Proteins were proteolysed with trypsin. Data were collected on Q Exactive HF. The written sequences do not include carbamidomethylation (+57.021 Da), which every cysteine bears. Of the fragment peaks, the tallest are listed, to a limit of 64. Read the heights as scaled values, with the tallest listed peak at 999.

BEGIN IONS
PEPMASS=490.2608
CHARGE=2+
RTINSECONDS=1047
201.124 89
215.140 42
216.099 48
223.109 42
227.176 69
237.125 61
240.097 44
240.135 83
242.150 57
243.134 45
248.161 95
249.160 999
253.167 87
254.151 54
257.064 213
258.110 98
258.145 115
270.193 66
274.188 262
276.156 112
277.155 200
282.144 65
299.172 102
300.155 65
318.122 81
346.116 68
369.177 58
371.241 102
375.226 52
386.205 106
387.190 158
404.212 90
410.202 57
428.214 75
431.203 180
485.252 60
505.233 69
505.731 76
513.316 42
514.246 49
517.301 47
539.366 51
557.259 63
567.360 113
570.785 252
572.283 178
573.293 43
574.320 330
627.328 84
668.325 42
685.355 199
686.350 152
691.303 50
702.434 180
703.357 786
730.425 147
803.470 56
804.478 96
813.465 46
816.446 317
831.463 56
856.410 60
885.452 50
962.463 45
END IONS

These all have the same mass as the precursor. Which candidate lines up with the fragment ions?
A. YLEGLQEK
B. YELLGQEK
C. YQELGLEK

Option: A; peptide: YLEGLQEK.

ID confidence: confident, 99%
Explained peaks: 276.16 (y2); 404.21 (y3); 517.30 (y4); 574.32 (y5); 703.36 (y6); 816.45 (y7); 277.16 (b2); 258.15 (y2-H2O); 386.21 (y3-H2O); 387.19 (y3-NH3); 685.36 (y6-H2O); 686.35 (b6-H2O); 249.16 (a2); 215.14 (int(LE-CO)); 240.10 (int(QE-H2O)); 242.15 (int(LQ)); 243.13 (int(LE)); 258.11 (int(QE)); 282.14 (int(LEG-H2O)); 299.17 (int(GLQ)); 300.16 (int(LEG)); 428.21 (int(EGLQ))